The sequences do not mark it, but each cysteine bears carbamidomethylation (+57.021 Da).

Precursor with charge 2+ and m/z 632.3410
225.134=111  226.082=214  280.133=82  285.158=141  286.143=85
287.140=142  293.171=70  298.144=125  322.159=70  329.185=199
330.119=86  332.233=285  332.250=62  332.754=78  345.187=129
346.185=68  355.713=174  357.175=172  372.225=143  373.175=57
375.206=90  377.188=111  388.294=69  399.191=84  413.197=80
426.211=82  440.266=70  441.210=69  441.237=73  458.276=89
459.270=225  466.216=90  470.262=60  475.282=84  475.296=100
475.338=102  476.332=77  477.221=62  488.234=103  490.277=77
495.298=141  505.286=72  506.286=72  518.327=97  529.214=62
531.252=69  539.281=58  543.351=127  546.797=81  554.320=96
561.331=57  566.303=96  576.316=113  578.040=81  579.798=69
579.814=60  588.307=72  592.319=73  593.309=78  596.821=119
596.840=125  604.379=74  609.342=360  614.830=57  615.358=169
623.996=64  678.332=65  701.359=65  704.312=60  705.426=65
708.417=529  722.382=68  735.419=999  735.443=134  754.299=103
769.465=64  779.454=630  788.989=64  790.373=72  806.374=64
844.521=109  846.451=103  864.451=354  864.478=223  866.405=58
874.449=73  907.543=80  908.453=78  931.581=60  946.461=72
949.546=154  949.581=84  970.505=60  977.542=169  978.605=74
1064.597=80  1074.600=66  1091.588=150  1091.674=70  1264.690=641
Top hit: ATNLEMESKLK
ID confidence: high, 90%
Monoisotopic mass: 1262.6540 Da
Explained intensity: 18%
Cleavages seen: 7 of 10
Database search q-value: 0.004
Observed mass: 1262.667 Da
Fragment assignments: b3 (287.140), y3 (388.294), y10-NH3^2 (588.307), y10^2 (596.821), y5 (604.379), y6 (735.419), y7-H2O (846.451), y7 (864.451), y8 (977.542), y9 (1091.588)

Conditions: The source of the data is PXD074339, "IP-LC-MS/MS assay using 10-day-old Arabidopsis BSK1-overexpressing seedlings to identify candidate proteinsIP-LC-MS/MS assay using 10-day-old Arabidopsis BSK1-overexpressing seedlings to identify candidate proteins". The sample was prepared from Arabidopsis thaliana. Experimental condition: material: seedlings; time: 10 days; extract: anti-GFP immunoprecipitation. Proteolysis: trypsin. Fragmentation was carried out by CID, with timsTOF Pro as the instrument.